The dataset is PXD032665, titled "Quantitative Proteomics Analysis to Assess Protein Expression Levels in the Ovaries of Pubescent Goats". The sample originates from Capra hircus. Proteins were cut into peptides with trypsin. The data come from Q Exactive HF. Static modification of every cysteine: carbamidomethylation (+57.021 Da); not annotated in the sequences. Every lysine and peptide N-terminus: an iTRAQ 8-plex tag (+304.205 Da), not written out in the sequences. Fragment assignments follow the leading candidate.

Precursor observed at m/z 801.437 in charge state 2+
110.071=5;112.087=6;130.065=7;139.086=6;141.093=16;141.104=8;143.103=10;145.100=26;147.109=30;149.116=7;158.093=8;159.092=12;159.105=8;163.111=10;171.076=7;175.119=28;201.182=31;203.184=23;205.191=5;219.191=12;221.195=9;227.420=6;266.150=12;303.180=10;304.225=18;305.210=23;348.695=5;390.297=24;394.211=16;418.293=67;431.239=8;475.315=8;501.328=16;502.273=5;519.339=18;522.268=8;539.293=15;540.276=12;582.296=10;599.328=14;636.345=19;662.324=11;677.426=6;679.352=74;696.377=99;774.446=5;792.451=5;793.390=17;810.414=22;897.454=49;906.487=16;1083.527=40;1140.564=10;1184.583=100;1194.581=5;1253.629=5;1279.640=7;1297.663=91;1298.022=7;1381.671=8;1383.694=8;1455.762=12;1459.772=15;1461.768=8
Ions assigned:
imm R-NH3 112.087
y1-NH3 158.093
imm W 159.092
y1 175.119
int(PPA) 266.150
y3 303.180
tag ion 305.210
y7++ 348.695
a1 390.297
int(PPAQ) 394.211
b1 418.293
y4 431.239
b2-H2O 501.328
y5 502.273
b2 519.339
int(PPAQGA) 522.268
y6-NH3 582.296
y6 599.328
a3 677.426
y7-NH3 679.352
y7 696.377
b4-H2O 774.446
b4 792.451
y8-NH3 793.390
y8 810.414
y9 897.454
b5 906.487
y10 1083.527
y11 1184.583
Putative peptide: ITWSNPPAQGAR
Conf.: 99%
PTMs: only the fixed ones | Molecular formula: C64[13C]7H112N21[15N]O20 | Theoretical neutral mass: 1600.8628 Da | Explained intensity: 60% | Backbone bonds with an ion: 10 of 11 | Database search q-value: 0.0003